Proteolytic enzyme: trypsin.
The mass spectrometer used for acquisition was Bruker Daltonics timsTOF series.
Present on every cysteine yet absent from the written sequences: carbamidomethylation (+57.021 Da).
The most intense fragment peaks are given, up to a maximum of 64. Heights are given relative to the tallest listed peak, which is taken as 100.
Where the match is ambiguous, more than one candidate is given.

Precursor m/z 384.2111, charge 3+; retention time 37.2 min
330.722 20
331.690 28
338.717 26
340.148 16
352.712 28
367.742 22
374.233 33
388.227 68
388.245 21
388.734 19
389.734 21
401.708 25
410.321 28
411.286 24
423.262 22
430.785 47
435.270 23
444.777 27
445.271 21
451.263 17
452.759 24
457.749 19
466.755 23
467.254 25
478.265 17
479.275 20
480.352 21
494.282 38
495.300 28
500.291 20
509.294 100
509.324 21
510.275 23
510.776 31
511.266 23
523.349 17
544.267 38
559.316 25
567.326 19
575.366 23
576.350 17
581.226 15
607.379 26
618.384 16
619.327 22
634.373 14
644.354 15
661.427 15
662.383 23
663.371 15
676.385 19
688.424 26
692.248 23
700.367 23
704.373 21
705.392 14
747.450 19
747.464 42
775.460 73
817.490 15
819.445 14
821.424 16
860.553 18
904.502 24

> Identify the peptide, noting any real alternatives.
LSLHRPALED - very likely

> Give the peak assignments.
y5 = 544.267 | y6 = 700.367 | b4 = 451.263 | b5 = 607.379 | b6^2 = 352.712 | b7 = 775.460 | b7^2 = 388.227 | b8^2 = 444.777 | b9^2 = 509.294 | y8-H2O^2 = 466.755 | y9-H2O^2 = 510.275 | b9-H2O^2 = 500.291 | a7 = 747.464 | internal SLHR = 494.282 | y8-H2O^2 M+1 = 467.254

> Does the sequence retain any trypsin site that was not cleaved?
It has none.

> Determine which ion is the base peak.
The peak at m/z 509.294 is b9^2: the first 9 residues (LSLHRPALE), charge 2+.